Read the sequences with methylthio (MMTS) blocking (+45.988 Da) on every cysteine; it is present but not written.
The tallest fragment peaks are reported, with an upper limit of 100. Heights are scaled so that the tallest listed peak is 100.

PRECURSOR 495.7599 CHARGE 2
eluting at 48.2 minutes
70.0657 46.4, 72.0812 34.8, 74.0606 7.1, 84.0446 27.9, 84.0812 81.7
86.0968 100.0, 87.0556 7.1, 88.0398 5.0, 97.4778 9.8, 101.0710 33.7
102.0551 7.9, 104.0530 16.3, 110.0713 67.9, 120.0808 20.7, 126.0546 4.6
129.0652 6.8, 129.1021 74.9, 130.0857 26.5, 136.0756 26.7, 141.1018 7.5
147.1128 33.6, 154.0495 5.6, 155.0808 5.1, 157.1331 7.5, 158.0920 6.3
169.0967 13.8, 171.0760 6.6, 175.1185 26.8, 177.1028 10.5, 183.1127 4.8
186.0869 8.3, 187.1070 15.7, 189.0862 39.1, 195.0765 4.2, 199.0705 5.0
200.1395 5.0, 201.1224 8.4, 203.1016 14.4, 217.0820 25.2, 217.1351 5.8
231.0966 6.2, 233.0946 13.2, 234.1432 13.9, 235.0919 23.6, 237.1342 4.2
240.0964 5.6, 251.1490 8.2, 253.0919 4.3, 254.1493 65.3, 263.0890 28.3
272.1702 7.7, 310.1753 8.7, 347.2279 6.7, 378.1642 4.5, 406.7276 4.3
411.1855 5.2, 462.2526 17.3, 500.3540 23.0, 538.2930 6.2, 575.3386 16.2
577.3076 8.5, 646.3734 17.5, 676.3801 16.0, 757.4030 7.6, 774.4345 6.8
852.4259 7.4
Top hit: SEQALDISK (very strong)
Molecular formula: C41H71N11O17
Theoretical neutral mass: 989.5029 Da
Precursor mass error: +2.3 ppm
Explained intensity: 45%
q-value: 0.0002
Source protein: Signal recognition particle subunit SRP72 (SRP72, P38688)
Order not fixed by the main ion series: S1-E2
Peak annotations:
* 147.11 = y1
* 234.14 = y2
* 347.23 = y3
* 462.25 = y4
* 575.34 = y5
* 646.37 = y6
* 774.43 = y7
* 217.08 = b2
* 129.10 = y1-H2O
* 130.09 = y1-NH3
* 757.40 = y7-NH3
* 199.07 = b2-H2O
* 189.09 = a2
* 84.04 = Imm-E-H2O
* 84.08 = Imm-K-NH3
* 86.10 = Imm-L/I
* 88.04 = Imm-D
* 101.07 = Imm-Q
* 102.06 = Imm-E

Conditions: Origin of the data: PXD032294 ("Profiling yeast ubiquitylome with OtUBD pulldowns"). The sample was prepared from Saccharomyces cerevisiae. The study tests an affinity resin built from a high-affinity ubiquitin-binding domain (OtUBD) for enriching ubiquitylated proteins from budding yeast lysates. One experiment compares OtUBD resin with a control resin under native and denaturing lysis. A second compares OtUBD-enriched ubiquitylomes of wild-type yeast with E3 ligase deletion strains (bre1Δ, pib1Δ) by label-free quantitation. Recorded for this sample: material: whole cell lysate, affinity pulldown eluate; medium: YPD; time: mid-exponential phase. Cleaved with trypsin. The mass spectrometer was Q Exactive.